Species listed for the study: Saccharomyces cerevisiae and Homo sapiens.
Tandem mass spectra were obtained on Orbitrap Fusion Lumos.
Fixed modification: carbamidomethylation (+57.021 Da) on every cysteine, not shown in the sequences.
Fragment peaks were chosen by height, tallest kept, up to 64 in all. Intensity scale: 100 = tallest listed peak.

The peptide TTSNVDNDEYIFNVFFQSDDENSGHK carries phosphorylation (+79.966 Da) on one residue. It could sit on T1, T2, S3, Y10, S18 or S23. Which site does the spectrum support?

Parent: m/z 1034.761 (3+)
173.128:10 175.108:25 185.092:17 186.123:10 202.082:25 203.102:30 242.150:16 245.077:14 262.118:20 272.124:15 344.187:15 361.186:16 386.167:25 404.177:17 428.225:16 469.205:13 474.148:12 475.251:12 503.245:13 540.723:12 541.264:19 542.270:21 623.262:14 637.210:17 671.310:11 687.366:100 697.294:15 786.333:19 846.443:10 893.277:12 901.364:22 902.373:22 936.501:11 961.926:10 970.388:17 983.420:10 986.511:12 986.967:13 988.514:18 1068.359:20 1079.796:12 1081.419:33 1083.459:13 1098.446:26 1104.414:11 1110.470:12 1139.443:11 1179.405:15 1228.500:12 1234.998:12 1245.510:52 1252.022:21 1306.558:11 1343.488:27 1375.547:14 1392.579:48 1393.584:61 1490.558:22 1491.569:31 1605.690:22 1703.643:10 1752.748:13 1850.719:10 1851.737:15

Ion evidence (y(4) at 428.225, y(5) at 542.270 and y(8) at 901.364) fits S18, not S23. When tested against y(9) at 1068.359, y(11) at 1343.488 and y(12) at 1490.558, the placement at S18 holds and the placement at Y10 does not. With the modification on S18 there is a fit to y(9) at 1068.359, y(11) at 1343.488 and y(12) at 1490.558; with it on S3 there is not. The modification sits at S18, so the peptide is TTSNVDNDEYIFNVFFQS[Phospho]DDENSGHK.

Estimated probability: 99%
Ions assigned:
| m/z | ion |
|---|---|
| 175.108 | a(2) |
| 185.092 | b(2)-18 |
| 202.082 | int. SN |
| 203.102 | b(2) |
| 245.077 | int. DE |
| 262.118 | int. FN |
| 272.124 | b(3)-18 |
| 361.186 | int. FNV |
| 386.167 | b(4)-18 |
| 404.177 | b(4) |
| 428.225 | y(4) |
| 474.148 | int. DNDE |
| 475.251 | a(5) |
| 503.245 | b(5) |
| 542.270 | y(5) |
| 623.262 | y(11)-98(2+) |
| 671.310 | y(6) |
| 786.333 | y(7) |
| 901.364 | y(8) |
| 902.373 | y(8) 13C |
| 970.388 | y(9)-98 |
| 1068.359 | y(9) |
| 1098.446 | y(10)-98 |
| 1139.443 | b(10) |
| 1245.510 | y(11)-98 |
| 1343.488 | y(11) |
| 1392.579 | y(12)-98 |
| 1393.584 | y(12)-98 13C |
| 1490.558 | y(12) |
| 1491.569 | y(12) 13C |
| 1605.690 | y(14)-98 |
| 1752.748 | y(15)-98 |
| 1850.719 | y(15) |
| 1851.737 | y(15) 13C |